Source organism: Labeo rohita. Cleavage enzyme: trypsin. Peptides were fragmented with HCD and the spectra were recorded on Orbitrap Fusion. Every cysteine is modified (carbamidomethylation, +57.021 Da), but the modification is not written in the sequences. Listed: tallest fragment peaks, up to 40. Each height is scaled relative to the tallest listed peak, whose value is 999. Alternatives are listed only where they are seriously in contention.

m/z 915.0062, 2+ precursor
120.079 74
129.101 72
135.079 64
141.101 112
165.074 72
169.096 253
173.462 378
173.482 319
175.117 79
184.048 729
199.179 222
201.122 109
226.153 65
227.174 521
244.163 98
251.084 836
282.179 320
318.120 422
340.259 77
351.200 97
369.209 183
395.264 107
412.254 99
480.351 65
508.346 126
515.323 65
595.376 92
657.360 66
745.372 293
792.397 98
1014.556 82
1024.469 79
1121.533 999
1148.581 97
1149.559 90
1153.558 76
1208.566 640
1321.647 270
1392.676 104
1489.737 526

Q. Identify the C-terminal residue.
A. Arginine [R].

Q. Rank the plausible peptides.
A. ILLPALSPTMTMGTVQR
Assignment confidence: 99%

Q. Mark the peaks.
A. 175.117 [y_1] | 792.397 [y_7] | 1121.533 [y_10] | 1208.566 [y_11] | 1321.647 [y_12] | 1392.676 [y_13] | 1489.737 [y_14] | 745.372 [y_14(2+)] | 227.174 [b_2] | 340.259 [b_3] | 508.346 [b_5] | 199.179 [a_2] | 480.351 [a_5] | 141.101 [int(PA-28)] | 169.096 [int(PA)] | 201.122 [int(LS)] | 282.179 [int(LPA)] | 369.209 [int(PALS)] | 395.264 [int(LLPA)]

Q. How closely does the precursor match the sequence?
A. We calculate m/z 915.0048, so the error is +1.5 ppm.

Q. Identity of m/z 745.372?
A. What appears at m/z 745.372 is y_14(2+), namely the last 14 residues (PALSPTMTMGTVQR), charge 2+.